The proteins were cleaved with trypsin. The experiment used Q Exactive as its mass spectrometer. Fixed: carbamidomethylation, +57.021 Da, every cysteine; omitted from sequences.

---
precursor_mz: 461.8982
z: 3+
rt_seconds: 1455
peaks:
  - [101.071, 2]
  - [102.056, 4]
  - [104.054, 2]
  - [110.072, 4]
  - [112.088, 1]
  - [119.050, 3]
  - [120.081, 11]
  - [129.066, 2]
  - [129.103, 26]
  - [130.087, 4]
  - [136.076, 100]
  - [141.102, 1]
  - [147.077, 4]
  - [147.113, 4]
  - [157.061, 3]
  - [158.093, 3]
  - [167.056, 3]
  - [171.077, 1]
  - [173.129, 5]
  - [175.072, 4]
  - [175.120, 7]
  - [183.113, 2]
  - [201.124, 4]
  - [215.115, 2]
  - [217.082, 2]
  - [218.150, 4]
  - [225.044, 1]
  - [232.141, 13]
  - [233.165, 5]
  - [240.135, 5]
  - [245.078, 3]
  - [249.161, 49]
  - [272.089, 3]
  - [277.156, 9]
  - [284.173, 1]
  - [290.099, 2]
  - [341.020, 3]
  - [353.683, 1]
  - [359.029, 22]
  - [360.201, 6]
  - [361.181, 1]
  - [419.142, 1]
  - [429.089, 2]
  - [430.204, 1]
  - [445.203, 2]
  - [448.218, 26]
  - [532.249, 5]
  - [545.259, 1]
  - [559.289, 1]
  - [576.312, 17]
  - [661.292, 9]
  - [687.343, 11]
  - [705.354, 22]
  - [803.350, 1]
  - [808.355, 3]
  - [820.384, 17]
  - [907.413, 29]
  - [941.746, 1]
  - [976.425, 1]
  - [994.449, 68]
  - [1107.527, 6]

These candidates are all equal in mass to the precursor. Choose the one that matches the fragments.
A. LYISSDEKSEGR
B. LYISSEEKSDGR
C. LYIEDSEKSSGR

A - LYISSDEKSEGR. The matched b and y ions number 11 for A, 7 for B and 5 for C.

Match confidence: 99%
Peak identities: 175.120 (y1), 232.141 (y2), 361.181 (y3), 448.218 (y4), 576.312 (y5), 705.354 (y6), 820.384 (y7), 907.413 (y8), 994.449 (y9), 1107.527 (y10), 277.156 (b2), 158.093 (y1-NH3), 215.115 (y2-NH3), 430.204 (y4-H2O), 559.289 (y5-NH3), 687.343 (y6-H2O), 803.350 (y7-NH3), 445.203 (y8-H2O++), 976.425 (y9-H2O), 545.259 (y10-H2O++), 249.161 (a2), 147.077 (internal SS-CO), 157.061 (internal SS-H2O), 173.129 (internal IS-CO), 175.072 (internal SS), 183.113 (internal IS-H2O), 201.124 (internal IS), 217.082 (internal SE), 245.078 (internal DE), 272.089 (internal SSD-H2O), 290.099 (internal SSD), 419.142 (internal SSDE), 102.056 (immonium E), 112.088 (immonium R-NH3), 136.076 (immonium Y)